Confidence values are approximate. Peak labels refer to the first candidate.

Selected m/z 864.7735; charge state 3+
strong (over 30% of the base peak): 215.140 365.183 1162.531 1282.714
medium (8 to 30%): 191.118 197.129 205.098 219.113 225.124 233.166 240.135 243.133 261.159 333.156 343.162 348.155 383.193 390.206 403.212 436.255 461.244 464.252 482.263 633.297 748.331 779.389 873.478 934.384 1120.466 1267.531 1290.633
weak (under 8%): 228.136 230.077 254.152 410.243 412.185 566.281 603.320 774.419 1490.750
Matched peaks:
403.212 → y3 +PMR
566.281 → y4 +Y
779.389 → y6 +NV
1162.531 → y10
1290.633 → y11 +K
1490.750 → y13 +SL
243.133 → b2 +EI
225.124 → b2-H2O
383.193 → b4-H2O
482.263 → b5-H2O
215.140 → a2
228.136 → int(NI)
230.077 → int(DN)
233.166 → int(FL-CO)
261.159 → int(FL)
343.162 → int(LDN)
Top hit: EIGTVFLDNISLKPGNDNVYPMR (90%)
Modified residues: none; Calculated monoisotopic mass: 2591.3054 Da; Cleavages seen: 7 of 22; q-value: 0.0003; Protein: Uncharacterized protein (SMACR_00311, A0A8S9A492); Location: 175-197; Order not fixed by the main ion series: E1-I2, G3-I10, S11-L12, P14-D17, N18-V19, P21-R23

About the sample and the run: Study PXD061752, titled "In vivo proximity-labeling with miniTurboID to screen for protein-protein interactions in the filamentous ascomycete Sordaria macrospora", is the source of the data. The biological source of the sample is Sordaria macrospora. Experimental condition: material: mycelium, biotin affinity-enriched proteins; medium: Biomalt maize medium. The proteins were cleaved with trypsin. Which instrument? Q Exactive HF. Where isotope peaks gave a fragment's charge, it was converted to its singly charged m/z.